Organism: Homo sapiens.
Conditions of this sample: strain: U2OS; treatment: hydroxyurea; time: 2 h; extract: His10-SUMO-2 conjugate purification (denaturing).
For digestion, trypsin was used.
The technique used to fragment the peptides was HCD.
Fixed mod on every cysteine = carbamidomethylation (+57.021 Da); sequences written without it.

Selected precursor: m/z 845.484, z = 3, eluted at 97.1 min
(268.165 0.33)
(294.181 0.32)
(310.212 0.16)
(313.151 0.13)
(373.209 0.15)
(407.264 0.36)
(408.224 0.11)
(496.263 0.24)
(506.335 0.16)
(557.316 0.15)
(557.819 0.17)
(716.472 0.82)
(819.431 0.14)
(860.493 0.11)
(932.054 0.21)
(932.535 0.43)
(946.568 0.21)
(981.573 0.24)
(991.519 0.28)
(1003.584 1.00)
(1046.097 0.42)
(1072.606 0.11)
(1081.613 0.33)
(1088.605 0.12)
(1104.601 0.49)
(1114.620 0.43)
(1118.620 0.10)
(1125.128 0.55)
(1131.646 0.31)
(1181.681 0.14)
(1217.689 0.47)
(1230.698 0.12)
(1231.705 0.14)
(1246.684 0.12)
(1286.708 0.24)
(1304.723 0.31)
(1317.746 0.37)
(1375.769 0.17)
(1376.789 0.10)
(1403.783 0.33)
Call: ATLSAEVYRILSVQGTEPLVLFK
Estimated probability: 99%
Modifications: none
Formula: C117H192N28O34
Cleavages seen: 18 of 22
Source protein: Nucleolar protein 11 (NOL11, Q9H8H0)
Residues: 103-125
Precursor neutral mass: 2533.430 Da
Order taken from the database: A1-T2, Y8-R9, T16-E17, F22-K23
Peak assignments:
(268.165 0.33) "b3-18"
(294.181 0.32) "y2"
(310.212 0.16) "y5^2"
(313.151 0.13) "?"
(373.209 0.15) "b4"
(407.264 0.36) "y3"
(408.224 0.11) "?"
(496.263 0.24) "b9^2"
(506.335 0.16) "y4"
(557.316 0.15) "y10-18^2"
(557.819 0.17) "y10-17^2"
(716.472 0.82) "y6"
(819.431 0.14) "?"
(860.493 0.11) "?"
(932.054 0.21) "y16^2"
(932.535 0.43) "?"
(946.568 0.21) "y8"
(981.573 0.24) "y17^2"
(991.519 0.28) "b9"
(1003.584 1.00) "y9"
(1046.097 0.42) "y18^2"
(1072.606 0.11) "y19-18^2"
(1081.613 0.33) "y19^2"
(1088.605 0.12) "?"
(1104.601 0.49) "b10"
(1114.620 0.43) "y10-17"
(1118.620 0.10) "?"
(1125.128 0.55) "y20^2"
(1131.646 0.31) "y10"
(1181.681 0.14) "y21^2"
(1217.689 0.47) "b11"
(1230.698 0.12) "y11"
(1231.705 0.14) "y11 iso1"
(1246.684 0.12) "?"
(1286.708 0.24) "b12-18"
(1304.723 0.31) "b12"
(1317.746 0.37) "y12"
(1375.769 0.17) "?"
(1376.789 0.10) "?"
(1403.783 0.33) "b13"